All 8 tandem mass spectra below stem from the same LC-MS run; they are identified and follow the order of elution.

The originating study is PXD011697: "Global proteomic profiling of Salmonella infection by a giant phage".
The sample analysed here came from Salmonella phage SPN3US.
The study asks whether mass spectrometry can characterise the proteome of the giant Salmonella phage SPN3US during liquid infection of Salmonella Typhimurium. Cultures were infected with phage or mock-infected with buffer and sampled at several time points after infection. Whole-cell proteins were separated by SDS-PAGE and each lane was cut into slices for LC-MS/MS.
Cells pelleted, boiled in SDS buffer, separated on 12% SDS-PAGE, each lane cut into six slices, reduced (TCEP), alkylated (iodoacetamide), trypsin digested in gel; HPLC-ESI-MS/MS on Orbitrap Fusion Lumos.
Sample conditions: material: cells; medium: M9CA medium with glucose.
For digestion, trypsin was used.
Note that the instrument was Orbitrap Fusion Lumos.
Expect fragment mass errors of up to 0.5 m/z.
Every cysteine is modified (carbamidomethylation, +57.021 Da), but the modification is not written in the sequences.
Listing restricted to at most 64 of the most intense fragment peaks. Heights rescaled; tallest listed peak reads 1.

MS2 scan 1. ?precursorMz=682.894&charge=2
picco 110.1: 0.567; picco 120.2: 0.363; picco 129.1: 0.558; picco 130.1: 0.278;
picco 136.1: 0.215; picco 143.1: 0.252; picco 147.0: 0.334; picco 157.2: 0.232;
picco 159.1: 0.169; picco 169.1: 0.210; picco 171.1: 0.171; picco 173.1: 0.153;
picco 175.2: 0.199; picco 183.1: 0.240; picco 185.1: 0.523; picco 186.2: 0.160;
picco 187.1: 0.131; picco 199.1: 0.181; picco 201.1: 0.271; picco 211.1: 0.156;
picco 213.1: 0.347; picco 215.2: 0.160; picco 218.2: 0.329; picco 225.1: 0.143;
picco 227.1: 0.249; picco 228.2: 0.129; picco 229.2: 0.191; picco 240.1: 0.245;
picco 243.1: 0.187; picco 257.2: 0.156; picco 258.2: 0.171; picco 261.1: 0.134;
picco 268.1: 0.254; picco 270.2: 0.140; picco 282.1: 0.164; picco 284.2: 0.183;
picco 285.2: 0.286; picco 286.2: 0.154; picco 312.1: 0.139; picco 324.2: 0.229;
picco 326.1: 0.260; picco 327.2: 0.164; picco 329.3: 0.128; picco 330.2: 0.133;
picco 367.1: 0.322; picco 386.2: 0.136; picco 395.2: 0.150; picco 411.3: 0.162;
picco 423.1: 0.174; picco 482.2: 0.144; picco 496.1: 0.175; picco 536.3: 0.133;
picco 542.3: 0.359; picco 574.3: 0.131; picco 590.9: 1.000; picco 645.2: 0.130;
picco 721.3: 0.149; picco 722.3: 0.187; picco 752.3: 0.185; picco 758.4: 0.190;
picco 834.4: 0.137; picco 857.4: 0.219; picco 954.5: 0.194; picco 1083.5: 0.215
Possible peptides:
#1 ALPPEVLANIEAK	0.99
Interpreted peaks:
y1-H2O 129.1
y1 147.0
a2 157.2
b2 185.1
y2-NH3 201.1
y2 218.2
b3 282.1
y10(2+) 542.3
y5 574.3
y11(2+) 590.9
y6 645.2
y7 758.4
y8 857.4
y10 1083.5

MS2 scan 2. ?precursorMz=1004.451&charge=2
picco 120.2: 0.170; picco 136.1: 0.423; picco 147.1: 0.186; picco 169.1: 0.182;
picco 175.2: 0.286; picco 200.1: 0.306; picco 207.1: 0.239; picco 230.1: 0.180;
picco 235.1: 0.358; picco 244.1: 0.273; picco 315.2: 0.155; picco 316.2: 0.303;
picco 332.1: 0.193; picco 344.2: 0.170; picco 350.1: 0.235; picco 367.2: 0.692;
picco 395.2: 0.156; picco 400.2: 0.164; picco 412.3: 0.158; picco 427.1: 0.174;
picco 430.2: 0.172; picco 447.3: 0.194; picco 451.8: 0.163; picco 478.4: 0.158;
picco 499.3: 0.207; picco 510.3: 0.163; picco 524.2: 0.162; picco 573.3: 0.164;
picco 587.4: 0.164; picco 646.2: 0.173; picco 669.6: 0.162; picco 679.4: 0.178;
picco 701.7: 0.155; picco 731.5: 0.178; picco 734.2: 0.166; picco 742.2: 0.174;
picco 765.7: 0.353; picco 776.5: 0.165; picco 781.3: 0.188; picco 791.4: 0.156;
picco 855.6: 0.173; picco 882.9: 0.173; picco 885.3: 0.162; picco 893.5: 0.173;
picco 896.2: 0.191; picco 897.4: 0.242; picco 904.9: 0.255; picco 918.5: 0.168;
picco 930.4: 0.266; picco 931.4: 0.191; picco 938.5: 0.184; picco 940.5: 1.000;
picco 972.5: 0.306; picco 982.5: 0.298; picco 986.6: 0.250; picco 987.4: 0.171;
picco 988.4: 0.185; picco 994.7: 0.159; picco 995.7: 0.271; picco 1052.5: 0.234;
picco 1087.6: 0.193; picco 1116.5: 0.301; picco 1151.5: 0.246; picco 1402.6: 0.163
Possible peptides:
#1 YADQPAFVNM(+15.99)GEVM(+15.99)TFR	0.99
Interpreted peaks:
immonium F 120.2
y1 175.2
a2 207.1
b2 235.1
b3-H2O 332.1
b3 350.1
b4 478.4
b6 646.2
y5 669.6
y13(2+) 765.7
b7-NH3 776.5
y6-NH3 781.3
y7 855.6
b9-H2O 988.4
precursor-H2O(2+) 995.7
y9 1116.5

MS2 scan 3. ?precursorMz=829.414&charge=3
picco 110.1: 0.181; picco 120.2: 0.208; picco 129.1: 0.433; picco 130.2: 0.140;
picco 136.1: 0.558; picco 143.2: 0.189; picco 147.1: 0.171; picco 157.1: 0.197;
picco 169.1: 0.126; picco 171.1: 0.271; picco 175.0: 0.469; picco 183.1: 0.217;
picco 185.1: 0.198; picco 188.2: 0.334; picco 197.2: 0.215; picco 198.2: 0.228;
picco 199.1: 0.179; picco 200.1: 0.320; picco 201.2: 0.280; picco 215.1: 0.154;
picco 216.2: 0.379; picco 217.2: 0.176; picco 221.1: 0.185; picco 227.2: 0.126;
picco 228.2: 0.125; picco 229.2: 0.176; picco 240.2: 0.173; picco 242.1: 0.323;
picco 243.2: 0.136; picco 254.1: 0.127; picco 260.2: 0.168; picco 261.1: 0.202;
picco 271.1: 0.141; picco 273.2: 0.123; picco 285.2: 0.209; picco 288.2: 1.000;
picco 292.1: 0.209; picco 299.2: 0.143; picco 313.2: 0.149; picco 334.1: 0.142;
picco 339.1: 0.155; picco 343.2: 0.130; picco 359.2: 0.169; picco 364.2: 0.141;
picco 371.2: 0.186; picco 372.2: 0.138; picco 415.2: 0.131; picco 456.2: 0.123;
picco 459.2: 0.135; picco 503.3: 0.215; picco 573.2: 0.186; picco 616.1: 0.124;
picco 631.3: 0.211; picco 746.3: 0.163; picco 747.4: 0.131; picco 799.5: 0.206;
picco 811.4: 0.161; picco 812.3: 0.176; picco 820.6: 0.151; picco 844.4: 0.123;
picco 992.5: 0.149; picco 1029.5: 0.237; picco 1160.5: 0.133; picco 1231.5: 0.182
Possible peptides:
#1 NTYGALASM(+15.99)ELAQQFVDKNELK	0.90
Interpreted peaks:
immonium F 120.2
y1-H2O 129.1
immonium Y 136.1
y1 147.1
a2 188.2
b2 216.2
y2-H2O 242.1
y2 260.2
y3-H2O 371.2
y4 503.3
y5 631.3
y6 746.3
y8 or b18(2+) 992.5
y10-NH3 1231.5

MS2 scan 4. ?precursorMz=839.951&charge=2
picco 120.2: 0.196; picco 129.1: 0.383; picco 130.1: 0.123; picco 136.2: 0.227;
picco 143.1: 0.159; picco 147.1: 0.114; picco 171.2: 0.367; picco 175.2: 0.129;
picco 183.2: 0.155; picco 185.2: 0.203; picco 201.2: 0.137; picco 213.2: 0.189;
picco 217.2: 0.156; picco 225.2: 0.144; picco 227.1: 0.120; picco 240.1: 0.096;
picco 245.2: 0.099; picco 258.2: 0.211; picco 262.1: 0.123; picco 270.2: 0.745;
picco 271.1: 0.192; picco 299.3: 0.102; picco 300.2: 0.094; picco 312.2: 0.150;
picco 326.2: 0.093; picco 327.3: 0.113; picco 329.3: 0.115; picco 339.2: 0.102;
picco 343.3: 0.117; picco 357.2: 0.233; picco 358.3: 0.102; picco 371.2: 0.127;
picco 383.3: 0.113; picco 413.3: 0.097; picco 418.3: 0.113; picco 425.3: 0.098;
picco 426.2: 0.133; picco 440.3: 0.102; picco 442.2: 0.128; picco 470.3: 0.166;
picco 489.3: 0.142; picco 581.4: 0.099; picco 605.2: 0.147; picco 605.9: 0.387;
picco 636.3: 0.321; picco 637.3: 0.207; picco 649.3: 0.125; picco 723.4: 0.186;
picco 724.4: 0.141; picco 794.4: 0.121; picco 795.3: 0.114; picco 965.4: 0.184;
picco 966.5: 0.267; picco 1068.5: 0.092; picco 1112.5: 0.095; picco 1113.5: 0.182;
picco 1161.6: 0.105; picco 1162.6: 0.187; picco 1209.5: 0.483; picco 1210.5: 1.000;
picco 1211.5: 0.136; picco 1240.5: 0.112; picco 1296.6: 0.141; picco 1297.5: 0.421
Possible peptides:
#1 GLVLSPFGNASFAGVSR	0.99
Interpreted peaks:
a2 143.1
b2 171.2
y1 175.2
y2 262.1
b3 270.2
b4 383.3
y4 418.3
a5 442.2
b5 470.3
y5 489.3
y12(2+) 605.2
y6 636.3
y7 723.4
y8 794.4
y10 965.4
y11 1112.5
a12 1162.6
y12 1209.5
y13 1296.6

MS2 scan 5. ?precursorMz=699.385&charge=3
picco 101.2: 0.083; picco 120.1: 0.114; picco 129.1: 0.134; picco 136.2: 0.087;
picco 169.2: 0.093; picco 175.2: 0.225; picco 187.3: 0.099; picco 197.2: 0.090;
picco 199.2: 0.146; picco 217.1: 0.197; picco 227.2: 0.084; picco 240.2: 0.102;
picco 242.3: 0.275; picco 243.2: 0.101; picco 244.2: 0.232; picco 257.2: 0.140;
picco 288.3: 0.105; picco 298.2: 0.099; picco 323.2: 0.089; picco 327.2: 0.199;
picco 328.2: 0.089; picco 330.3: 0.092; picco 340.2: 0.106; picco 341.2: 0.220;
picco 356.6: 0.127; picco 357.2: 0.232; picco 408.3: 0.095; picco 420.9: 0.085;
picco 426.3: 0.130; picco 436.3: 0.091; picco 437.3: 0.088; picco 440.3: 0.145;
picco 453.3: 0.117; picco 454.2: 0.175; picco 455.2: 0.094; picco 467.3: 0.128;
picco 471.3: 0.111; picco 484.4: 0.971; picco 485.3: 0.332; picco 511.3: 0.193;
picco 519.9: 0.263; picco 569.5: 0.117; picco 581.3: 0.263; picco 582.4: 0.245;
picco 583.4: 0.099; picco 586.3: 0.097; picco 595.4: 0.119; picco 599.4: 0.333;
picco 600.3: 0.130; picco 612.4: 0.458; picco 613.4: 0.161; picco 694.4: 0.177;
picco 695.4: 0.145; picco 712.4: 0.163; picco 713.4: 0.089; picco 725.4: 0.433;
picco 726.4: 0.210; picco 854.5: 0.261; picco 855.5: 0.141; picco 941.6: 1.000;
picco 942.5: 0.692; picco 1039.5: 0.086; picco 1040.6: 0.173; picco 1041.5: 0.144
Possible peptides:
#1 QQTIGALQDTVSELQPVLR	0.98
Interpreted peaks:
y1 175.2
b2 257.2
y2 288.3
b3-H2O 340.2
b4-H2O 453.3
b4-NH3 454.2
b4 471.3
y4 484.4
y4 isotope 485.3
b10-H2O(2+) 519.9
b11-H2O(2+) 569.5
b6-H2O 581.3
y5-NH3 595.4
b6 599.4
b6 isotope 600.3
y5 612.4
y5 isotope 613.4
b7-H2O 694.4
b7 712.4
b7 isotope 713.4
y6 725.4
y6 isotope 726.4
y7 854.5
y8 941.6
y8 isotope 942.5
y9 1040.6
y9 isotope 1041.5

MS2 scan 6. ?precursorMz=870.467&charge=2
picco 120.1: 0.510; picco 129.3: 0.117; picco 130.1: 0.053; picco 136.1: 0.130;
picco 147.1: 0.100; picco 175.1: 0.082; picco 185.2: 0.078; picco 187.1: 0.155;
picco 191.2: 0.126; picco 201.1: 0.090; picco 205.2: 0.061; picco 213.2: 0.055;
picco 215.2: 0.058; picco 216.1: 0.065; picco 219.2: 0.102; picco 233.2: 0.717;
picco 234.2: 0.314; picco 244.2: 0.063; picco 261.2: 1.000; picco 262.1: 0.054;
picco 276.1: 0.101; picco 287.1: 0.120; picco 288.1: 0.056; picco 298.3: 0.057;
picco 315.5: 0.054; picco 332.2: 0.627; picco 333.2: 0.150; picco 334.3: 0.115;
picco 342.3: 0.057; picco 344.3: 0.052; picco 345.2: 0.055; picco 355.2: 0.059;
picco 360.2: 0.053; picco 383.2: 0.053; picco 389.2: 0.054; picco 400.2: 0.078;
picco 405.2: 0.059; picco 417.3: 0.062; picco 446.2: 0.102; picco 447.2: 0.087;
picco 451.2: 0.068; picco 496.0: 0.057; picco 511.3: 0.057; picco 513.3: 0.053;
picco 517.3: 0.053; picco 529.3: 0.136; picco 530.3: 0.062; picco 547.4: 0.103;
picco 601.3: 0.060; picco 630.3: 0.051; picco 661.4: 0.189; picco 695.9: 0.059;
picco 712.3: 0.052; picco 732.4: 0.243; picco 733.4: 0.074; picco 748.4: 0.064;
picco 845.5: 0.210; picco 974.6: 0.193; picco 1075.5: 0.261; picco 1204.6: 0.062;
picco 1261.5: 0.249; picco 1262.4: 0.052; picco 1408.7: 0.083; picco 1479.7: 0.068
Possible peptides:
#1 FLAFGETELANTLVSK	0.99
Interpreted peaks:
y1-H2O 129.3
y1 147.1
y2-H2O 216.1
a2 233.2
b2 261.2
b3 332.2
y3 333.2
y4 446.2
y5-H2O or y10-H2O(2+) 529.3
y5 547.4
y6 661.4
y7 732.4
y7 isotope 733.4
b7-H2O 748.4
y8 845.5
y9 974.6
y10 1075.5
y11 1204.6
y12 1261.5
y12 isotope 1262.4
y13 1408.7
y14 1479.7

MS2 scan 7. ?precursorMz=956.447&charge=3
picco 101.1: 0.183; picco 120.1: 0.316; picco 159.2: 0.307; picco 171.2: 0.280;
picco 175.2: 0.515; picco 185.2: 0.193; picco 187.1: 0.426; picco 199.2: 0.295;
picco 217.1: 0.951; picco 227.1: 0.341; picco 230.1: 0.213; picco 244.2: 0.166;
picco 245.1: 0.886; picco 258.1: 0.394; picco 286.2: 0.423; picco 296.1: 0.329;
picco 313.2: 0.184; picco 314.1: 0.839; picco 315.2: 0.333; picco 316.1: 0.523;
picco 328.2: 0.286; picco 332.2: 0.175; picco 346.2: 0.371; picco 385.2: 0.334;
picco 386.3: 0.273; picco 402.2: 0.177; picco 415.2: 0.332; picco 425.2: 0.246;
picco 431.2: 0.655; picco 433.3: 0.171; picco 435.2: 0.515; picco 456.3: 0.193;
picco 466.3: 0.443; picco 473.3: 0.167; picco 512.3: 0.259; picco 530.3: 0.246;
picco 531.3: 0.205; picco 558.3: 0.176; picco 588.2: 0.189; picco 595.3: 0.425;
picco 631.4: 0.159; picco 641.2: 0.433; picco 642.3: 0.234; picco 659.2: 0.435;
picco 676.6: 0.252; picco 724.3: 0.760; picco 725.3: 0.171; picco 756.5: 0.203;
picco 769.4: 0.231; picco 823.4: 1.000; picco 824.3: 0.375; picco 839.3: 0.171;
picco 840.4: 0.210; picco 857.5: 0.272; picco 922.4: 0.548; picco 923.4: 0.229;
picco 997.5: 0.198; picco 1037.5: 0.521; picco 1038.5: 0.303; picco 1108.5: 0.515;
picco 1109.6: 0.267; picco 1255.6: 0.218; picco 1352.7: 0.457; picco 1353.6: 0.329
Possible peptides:
#1 AWQSDAPTPESPFTPFADVVEEYQR	0.99
Interpreted peaks:
immonium F 120.1
immonium W 159.2
y1 175.2
a2 230.1
b2 258.1
b4-NH3 456.3
y3 466.3
b4 473.3
b5 588.2
y4 595.3
b6-H2O 641.2
b6 659.2
y5 724.3
y5 isotope 725.3
y6 823.4
y6 isotope 824.3
b8-H2O 839.3
b8-NH3 or y14-H2O(2+) 840.4
y7 922.4
y7 isotope 923.4
y8 1037.5
y8 isotope 1038.5
y9 1108.5
y9 isotope 1109.6
y10 1255.6
y11 1352.7
y11 isotope 1353.6

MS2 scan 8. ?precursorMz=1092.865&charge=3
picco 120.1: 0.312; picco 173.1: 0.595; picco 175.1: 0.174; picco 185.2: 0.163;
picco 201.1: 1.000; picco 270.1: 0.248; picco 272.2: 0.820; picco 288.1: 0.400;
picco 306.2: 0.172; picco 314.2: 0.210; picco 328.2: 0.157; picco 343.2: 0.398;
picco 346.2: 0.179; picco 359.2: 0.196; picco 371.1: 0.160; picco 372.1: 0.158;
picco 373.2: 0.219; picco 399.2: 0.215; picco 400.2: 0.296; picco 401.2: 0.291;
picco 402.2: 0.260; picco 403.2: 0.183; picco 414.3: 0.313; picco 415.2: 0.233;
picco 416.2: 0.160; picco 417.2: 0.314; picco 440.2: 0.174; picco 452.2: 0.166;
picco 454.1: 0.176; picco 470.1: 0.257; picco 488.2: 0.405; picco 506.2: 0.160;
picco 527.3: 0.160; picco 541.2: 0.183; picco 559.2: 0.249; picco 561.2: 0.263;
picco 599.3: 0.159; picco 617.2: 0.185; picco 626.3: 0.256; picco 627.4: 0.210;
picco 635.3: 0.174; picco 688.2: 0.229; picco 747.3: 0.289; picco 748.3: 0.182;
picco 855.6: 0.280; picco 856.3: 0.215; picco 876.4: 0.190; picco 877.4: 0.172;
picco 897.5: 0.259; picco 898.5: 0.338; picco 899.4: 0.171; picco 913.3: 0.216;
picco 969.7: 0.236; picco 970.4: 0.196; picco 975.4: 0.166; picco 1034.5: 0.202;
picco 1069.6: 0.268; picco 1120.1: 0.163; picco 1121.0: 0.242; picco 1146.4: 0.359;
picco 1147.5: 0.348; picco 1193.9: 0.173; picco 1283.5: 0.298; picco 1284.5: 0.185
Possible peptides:
#1 SLAESFAANFTAELDNAGLAHGNVEWFAAPR	0.99
Interpreted peaks:
immonium F 120.1
a2 173.1
y1 175.1
b2 201.1
y2 or b3 272.2
y3 343.2
a4 373.2
y4 414.3
b5-H2O 470.1
b5 488.2
y5 561.2
b6-H2O 617.2
b6 635.3
b7-H2O 688.2
y6 or y21(3+) 747.3
y16(2+) 855.6
y7 876.4
y17(2+) 913.3
y18(2+) 969.7
y8 975.4
y20(2+) 1069.6
y21(2+) 1120.1
y10 1146.4
y11 1283.5
y11 isotope 1284.5